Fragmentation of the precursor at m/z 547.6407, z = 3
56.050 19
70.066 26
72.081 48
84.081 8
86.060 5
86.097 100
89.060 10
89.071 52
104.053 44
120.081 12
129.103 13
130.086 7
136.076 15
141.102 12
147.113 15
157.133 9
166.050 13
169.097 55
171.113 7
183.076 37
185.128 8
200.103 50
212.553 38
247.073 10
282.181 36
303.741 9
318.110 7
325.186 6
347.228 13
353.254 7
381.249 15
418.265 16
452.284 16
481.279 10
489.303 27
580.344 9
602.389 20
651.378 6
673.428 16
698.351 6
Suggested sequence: AQPAIVAMDAALAASLK (firm, 99%)
Modifications: none
Theoretical neutral mass: 1639.8967 Da
Peptide ends: one end was not made by the enzyme
Peak annotations:
ion	m/z
immonium L/I	86.097
internal PA	169.097
b2	200.103
immonium V	72.081
immonium M	104.053
b2-NH3	183.076
internal PAI	282.181
y5	489.303
immonium P	70.066
y6	602.389
y4	418.265
y7	673.428
internal PAIVA	452.284
internal PAIV	381.249
y1	147.113
y1-H2O	129.103
y3	347.228
internal PA-CO	141.102
internal MD	247.073
b5	481.279
internal AI-CO	157.133
b6	580.344
internal AI	185.128
immonium K-NH3	84.081
internal AMD	318.110
internal VA	171.113
y1-NH3	130.086
b7	651.378

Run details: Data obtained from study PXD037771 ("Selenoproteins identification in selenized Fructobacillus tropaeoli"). Taxonomy: Fructobacillus tropaeoli. Peptides were generated by digestion with trypsin. Spectra from Q Exactive HF, fragmentation method HCD.